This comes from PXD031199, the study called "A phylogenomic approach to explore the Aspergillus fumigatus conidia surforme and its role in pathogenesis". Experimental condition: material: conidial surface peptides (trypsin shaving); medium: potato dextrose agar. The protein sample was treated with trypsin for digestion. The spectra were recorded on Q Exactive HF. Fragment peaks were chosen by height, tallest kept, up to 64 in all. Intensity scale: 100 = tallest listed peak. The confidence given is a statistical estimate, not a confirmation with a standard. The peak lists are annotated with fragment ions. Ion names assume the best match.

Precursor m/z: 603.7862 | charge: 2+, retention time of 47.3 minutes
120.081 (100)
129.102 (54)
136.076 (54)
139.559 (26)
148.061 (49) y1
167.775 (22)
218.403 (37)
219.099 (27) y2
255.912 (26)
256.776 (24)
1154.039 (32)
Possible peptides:
- KM[Oxidation]IADALNDAE	0.60
Neutral mass: 1205.558 Da